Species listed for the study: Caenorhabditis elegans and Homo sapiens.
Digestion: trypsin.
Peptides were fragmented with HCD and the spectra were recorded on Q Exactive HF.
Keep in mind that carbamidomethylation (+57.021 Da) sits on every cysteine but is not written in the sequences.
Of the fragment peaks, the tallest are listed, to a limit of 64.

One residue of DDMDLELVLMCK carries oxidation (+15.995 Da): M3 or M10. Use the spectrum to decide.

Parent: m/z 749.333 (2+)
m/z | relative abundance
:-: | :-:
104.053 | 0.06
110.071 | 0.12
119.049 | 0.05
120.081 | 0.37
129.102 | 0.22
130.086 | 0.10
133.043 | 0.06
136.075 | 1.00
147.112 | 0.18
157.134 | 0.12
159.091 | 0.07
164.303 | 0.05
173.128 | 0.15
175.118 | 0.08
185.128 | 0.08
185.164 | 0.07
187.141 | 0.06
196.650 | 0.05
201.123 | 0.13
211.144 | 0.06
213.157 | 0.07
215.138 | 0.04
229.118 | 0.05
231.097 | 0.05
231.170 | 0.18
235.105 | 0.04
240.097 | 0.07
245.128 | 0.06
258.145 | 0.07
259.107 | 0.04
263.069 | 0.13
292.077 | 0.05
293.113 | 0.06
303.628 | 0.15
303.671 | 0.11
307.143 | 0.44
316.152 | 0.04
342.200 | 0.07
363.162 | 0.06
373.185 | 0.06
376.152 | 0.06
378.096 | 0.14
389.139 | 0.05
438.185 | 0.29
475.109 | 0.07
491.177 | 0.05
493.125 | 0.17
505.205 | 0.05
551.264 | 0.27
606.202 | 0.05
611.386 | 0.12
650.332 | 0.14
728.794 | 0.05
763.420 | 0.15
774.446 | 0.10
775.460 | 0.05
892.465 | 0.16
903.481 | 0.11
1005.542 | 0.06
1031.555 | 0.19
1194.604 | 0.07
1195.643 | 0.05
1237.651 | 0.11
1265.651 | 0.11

For y3 at 438.185, b4 at 493.125 and y4 at 551.264, M3 gives a match and placement on M10 gives none. The residue carrying it is M3: DDM(ox)DLELVLMCK.

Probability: 98%
Annotated peaks: 307.143 (y2) | 438.185 (y3) | 551.264 (y4) | 129.102 (y1-H2O) | 147.112 (y1) | 493.125 (b4) | 892.465 (y7) | 763.420 (y6) | 650.332 (y5) | 378.096 (b3) | 130.086 (y1-NH3) | 342.200 (int. ELV) | 475.109 (b4-H2O) | 133.043 (Imm-C(cam)) | 1005.542 (y8) | 104.053 (Imm-M) | 376.152 (int. M(ox)DL) | 491.177 (int. DM(ox)DL) | 606.202 (b5)